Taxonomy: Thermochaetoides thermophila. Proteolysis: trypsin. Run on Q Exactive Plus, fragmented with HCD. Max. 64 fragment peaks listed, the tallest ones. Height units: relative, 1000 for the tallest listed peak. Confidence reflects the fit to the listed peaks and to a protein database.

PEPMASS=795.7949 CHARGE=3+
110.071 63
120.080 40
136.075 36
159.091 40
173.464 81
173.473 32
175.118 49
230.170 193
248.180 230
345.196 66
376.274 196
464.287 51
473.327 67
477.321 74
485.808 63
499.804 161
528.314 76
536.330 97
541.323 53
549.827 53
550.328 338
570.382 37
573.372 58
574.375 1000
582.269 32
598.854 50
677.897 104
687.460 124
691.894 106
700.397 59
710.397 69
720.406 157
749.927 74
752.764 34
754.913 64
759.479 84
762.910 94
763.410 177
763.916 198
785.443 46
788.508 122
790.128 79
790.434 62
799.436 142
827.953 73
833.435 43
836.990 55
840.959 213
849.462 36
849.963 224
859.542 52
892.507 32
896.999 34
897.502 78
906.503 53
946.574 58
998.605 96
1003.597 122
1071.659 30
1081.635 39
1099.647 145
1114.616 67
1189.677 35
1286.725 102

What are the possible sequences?
(+229.16)-DGK(+229.16)PAATPWGSATIPTK(+229.16), almost certain, 99%

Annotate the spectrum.
376.274 y1; 477.321 y2; 574.375 y3; 687.460 y4; 788.508 y5; 859.542 y6; 946.574 y7; 1003.597 y8; 1189.677 y9; 1286.725 y10; 345.196 b1; 759.479 b3; 464.287 b5^2; 998.605 b6; 499.804 b6^2; 1099.647 b7; 550.328 b7^2; 598.854 b8^2; 691.894 b9^2; 720.406 b10^2; 763.916 b11^2; 799.436 b12^2; 849.963 b13^2; 906.503 b14^2; 1081.635 b7-H2O; 541.323 b7-H2O^2; 754.913 b11-H2O^2; 790.434 b12-H2O^2; 840.959 b13-H2O^2; 897.502 b14-H2O^2; 1071.659 a7; 790.128 parent-NH3^3; 159.091 W immonium; 230.170 whole tag

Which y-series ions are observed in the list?
y1, y2, y3, y4, y5, y6, y7, y8, y9 and y10.

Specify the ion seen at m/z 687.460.
m/z 687.460 is assigned as y4, that is, the last 4 residues (IPTK), charge 1+.

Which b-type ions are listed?
b1, b3, b5, b6, b7, b8, b9, b10, b11, b12, b13 and b14.